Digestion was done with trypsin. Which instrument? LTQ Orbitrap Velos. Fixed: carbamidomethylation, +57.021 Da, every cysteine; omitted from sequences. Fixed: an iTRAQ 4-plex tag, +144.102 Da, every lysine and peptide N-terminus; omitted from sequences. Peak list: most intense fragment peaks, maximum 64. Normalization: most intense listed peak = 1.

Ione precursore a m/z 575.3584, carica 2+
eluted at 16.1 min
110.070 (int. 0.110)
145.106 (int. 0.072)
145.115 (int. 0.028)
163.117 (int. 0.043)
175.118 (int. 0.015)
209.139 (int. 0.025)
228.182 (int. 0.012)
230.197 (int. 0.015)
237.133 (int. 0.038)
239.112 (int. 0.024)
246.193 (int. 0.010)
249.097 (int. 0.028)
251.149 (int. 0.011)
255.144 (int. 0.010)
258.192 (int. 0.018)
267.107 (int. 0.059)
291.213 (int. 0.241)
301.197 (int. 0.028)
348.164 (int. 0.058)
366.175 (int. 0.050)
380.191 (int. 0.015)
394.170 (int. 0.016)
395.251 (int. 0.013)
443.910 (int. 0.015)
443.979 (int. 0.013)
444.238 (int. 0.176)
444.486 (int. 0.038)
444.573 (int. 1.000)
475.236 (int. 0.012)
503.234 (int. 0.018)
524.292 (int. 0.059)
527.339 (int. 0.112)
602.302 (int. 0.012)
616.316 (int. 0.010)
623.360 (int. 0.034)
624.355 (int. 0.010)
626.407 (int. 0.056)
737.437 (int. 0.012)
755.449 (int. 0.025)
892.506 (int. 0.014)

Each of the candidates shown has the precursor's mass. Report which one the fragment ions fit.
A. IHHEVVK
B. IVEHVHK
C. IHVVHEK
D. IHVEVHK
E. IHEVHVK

E, peptide IHEVHVK.

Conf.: near certain
Ion assignments: 110.070 imm. H, 145.106 cleaved tag, 230.197 a1, 258.192 b1, 291.213 y1, 348.164 HEV-H2O internal, 366.175 HEV internal, 395.251 b2, 503.234 HEVH internal, 524.292 b3, 527.339 y3, 623.360 b4, 624.355 b4 isotope, 626.407 y4, 737.437 y5-H2O, 755.449 y5, 892.506 y6